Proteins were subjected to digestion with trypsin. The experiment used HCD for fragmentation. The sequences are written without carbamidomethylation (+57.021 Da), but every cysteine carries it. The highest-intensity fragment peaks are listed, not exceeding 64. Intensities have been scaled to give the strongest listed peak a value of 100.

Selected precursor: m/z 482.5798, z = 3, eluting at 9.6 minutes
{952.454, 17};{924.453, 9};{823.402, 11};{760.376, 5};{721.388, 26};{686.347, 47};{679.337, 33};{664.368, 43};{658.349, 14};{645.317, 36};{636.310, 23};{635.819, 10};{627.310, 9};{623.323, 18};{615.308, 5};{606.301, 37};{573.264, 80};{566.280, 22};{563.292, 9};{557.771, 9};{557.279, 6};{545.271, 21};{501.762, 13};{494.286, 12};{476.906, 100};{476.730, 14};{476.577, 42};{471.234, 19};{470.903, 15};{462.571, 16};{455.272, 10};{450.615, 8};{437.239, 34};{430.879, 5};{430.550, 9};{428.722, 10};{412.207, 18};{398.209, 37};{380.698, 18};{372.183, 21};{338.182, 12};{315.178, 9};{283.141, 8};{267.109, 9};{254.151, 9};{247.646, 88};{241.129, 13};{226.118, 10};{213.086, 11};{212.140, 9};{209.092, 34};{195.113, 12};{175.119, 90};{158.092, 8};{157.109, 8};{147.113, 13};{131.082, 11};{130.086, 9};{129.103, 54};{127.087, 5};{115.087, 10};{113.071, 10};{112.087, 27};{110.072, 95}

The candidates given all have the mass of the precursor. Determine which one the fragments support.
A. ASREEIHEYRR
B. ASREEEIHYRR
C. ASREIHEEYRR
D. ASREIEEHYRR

A, namely ASREEIHEYRR.

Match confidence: firm
Peaks accounted for:
| m/z | ion |
|---|---|
| 175.119 | y_1 |
| 494.286 | y_3 |
| 247.646 | y_3(2+) |
| 623.323 | y_4 |
| 760.376 | y_5 |
| 380.698 | y_5(2+) |
| 437.239 | y_6(2+) |
| 501.762 | y_7(2+) |
| 566.280 | y_8(2+) |
| 315.178 | b_3 |
| 158.092 | b_3(2+) |
| 573.264 | b_5 |
| 686.347 | b_6 |
| 823.402 | b_7 |
| 412.207 | b_7(2+) |
| 952.454 | b_8 |
| 476.730 | b_8(2+) |
| 636.310 | b_10(2+) |
| 157.109 | y_1-18 |
| 606.301 | y_4-17 |
| 372.183 | y_5-17(2+) |
| 428.722 | y_6-17(2+) |
| 557.279 | y_8-18(2+) |
| 557.771 | y_8-17(2+) |
| 635.819 | y_9-17(2+) |
| 679.337 | y_10-17(2+) |
| 627.310 | b_10-18(2+) |
| 131.082 | a_2 |
| 545.271 | a_5 |
| 658.349 | a_6 |
| 924.453 | a_8 |
| 476.577 | parent-18(3+) |
| 476.906 | parent-17(3+) |
| 267.109 | internal HE |
| 110.072 | immonium H |
| 112.087 | immonium R-17 |